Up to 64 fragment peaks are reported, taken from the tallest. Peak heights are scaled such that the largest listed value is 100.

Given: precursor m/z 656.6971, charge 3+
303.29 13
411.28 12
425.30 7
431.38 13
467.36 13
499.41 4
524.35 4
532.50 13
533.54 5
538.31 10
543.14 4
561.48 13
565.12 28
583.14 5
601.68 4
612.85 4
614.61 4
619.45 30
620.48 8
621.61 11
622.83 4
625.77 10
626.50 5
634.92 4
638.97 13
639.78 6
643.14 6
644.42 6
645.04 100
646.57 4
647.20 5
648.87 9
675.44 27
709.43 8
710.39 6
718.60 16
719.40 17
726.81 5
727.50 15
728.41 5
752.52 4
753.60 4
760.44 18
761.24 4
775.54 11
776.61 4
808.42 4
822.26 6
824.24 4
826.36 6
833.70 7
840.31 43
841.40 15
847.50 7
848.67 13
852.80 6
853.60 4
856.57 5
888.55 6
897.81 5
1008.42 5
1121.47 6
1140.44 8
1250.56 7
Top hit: ISAVQDIIPALEVSTQQR (0.99)
Mods: none
Chemical formula: C85H146N24O29
Theoretical neutral mass: 1967.0688 Da
Mass error: +0.4 ppm
Share of listed intensity explained: 44%
Backbone bonds with an ion: 9 of 17
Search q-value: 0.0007
From protein: Heat shock protein 60 (Antigen HIS-62) (LEL_02985, A0A168IP84)
Position in protein: 259-276
Precursor neutral mass: 1967.069 Da
Order not fixed by the main ion series: I1-Q5, D6-I7, P9-L11, Q17-R18
Explained peaks:
mz,ion
303.29,y2
431.38,y3
499.41,b5
532.50,y4
533.54,y4 13C
561.48,b11^2
565.12,y10^2
619.45,y5
620.48,y5 13C
621.61,y11^2
675.44,b13^2
718.60,y6
719.40,b14^2
727.50,b7
728.41,b7 13C
760.44,b15-H2O^2
833.70,b16^2
840.31,y15-H2O^2
847.50,y7
888.55,b17-H2O^2

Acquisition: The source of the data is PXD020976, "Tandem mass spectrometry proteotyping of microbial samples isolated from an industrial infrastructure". Protease used: trypsin. Tandem mass spectra were obtained on LTQ Orbitrap. Fragment m/z values are accurate only to about 0.5.